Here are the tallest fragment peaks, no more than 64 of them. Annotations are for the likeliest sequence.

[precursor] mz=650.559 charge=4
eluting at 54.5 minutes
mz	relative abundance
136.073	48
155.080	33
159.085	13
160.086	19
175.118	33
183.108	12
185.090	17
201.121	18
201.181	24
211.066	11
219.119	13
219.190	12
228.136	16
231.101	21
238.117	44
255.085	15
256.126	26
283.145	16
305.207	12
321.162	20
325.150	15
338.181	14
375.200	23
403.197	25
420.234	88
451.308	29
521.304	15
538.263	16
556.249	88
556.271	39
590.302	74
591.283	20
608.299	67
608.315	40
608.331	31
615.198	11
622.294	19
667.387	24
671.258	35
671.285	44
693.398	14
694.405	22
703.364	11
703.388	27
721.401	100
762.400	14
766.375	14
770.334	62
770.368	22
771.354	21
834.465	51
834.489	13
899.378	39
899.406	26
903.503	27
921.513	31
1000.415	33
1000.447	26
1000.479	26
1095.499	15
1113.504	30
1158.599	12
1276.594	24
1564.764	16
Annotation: y1 +R 175.118, y2 +Y 338.181, y4 +SM 556.249, y5 +D 671.285, y7 +EV 899.406, y8 +T 1000.447, y9 +L 1113.504, y10 +Y 1276.594, b1 +[iTRAQ8plex]-D 420.234, b3 +TS 608.315, b4 +L 721.401, b5 +L 834.489, b6 +S 921.513, y2-NH3 321.162, y9-H2O 1095.499, b3-H2O 590.302, b4-H2O 703.388, b6-H2O 903.503, internal PG 155.080, internal SP 185.090, internal SL 201.121, internal PGT-H2O 238.117, internal PGT 256.126, internal PGTF 403.197, imm(Y) 136.073
Proposed peptide: [iTRAQ8plex]-DTSLLSPGTFYLTEVDSMYR [0.99]
Modified residues: an iTRAQ 8-plex tag on the N-terminus
Formula: C109[13C]7H179N26[15N]O38S
Monoisotopic mass: 2598.2830 Da
Share of listed intensity explained: 51%
Cleavages seen: 13 of 19
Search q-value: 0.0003

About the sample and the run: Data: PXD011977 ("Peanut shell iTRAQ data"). Sample origin: Arachis hypogaea. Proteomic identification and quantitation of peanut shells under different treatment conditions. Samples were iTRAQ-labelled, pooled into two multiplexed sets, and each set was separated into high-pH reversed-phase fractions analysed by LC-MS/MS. Sample conditions: run type: fraction series; material: shell; extract: high-pH reversed-phase peptide fraction; itraq channels: mixed treatment conditions. Cleaved with trypsin. Spectra were acquired on TripleTOF 5600.